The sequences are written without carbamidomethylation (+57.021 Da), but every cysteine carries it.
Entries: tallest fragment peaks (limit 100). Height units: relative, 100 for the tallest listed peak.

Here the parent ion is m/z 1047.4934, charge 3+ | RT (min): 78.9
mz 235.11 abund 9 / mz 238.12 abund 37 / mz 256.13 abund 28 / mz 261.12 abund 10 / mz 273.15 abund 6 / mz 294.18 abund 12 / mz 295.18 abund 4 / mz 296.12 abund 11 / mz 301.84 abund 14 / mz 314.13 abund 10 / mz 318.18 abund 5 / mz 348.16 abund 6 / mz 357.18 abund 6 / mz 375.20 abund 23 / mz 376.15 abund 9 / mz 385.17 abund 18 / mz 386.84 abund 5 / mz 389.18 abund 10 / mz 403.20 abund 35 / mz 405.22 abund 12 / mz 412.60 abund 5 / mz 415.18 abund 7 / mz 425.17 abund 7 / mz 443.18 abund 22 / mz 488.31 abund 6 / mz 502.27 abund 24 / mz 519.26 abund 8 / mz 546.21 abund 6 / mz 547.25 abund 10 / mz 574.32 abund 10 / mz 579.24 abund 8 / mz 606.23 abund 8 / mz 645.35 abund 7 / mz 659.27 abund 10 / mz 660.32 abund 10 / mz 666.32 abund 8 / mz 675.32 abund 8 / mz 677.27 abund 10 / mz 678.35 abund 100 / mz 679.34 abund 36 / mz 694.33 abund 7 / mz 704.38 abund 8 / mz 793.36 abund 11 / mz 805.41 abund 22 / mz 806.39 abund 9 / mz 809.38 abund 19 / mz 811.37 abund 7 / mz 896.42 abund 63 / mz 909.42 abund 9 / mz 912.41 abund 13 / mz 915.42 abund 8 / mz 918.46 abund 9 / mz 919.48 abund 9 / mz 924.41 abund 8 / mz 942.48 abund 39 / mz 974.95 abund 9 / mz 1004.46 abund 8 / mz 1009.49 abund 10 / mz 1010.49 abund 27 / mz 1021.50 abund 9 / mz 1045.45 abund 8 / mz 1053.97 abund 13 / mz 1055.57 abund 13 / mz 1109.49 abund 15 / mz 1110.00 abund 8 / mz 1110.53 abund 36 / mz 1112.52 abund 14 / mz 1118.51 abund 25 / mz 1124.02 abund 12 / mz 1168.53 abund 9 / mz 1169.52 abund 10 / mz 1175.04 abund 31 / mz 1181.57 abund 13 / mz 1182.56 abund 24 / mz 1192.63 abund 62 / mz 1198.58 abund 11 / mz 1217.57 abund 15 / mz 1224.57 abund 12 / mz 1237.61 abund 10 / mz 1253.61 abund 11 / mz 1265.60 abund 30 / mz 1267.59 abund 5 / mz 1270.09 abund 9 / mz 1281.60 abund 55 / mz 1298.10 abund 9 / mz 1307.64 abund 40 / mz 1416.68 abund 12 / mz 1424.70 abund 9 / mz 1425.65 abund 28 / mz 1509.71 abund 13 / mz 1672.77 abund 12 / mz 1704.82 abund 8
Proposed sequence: AGYPSAFVIESAFEYSDNHIHTTDDLIK - 0.90
Formula: C142H206N34O47
Mass error: -6.1 ppm
Bond coverage: 8 of 27
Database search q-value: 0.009
From protein: Peptide hydrolase (SMACR_01126, A0A8S8ZU21)
Annotated peaks:
389.18	b_4
488.31	y_4
547.25	b_6
704.38	y_6
942.48	y_8
1055.57	y_9
1109.49	y_19-NH3^2
1168.53	b_21^2
1192.63	y_10
1416.68	y_25-NH3^2

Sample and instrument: Material from Sordaria macrospora was analysed. Sample conditions: strain: R19027 (wild type); genotype: wild type; genome: PRJNA391581; material: mycelium; time: 7 days; medium: BMM liquid medium; method: trypsin digestion, pH 8. Peptides were generated by digestion with trypsin.